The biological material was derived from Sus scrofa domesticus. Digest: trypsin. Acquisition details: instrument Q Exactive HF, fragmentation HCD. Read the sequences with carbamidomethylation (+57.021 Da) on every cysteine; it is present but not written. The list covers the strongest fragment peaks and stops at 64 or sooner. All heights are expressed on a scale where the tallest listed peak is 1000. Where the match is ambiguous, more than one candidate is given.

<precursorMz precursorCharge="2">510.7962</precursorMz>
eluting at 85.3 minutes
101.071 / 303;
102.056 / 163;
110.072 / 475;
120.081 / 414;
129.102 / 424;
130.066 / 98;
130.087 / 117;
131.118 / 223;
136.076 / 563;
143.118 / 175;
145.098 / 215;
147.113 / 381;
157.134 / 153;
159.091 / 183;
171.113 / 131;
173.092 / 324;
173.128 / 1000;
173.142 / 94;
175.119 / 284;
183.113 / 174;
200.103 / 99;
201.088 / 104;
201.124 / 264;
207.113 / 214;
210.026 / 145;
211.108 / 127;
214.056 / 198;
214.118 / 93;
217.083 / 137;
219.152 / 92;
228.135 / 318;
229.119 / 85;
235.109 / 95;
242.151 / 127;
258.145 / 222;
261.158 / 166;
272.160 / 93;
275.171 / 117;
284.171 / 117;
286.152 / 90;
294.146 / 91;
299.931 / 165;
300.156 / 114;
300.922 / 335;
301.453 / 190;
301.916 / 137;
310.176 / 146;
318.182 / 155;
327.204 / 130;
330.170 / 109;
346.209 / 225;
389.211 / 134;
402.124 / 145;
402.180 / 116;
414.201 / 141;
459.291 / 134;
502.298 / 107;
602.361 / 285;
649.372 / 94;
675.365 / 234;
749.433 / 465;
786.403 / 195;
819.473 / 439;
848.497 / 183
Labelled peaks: [(147.113, "y1 +K"), (261.158, "y3 +GG"), (389.211, "y4 +Q"), (502.298, "y5 +L"), (649.372, "y6 +F"), (819.473, "y8 +GL"), (201.124, "b2 +TV"), (258.145, "b3 +G"), (129.102, "y1-H2O"), (130.087, "y1-NH3"), (183.113, "b2-H2O"), (173.128, "a2"), (318.182, "internal GLF"), (101.071, "imm. Q"), (120.081, "imm. F")]
Sequence: TVGLFLQGGK at M+1, probability 85%
PTMs: none
Bond coverage: 7 of 9
Residues whose order the peaks leave open: T1-V2
Probable co-eluting peptide: TAVFINISR (2+), giving b2 173.092, y1 175.119, b3 272.160, y5 602.361, y6 749.433, y7 848.497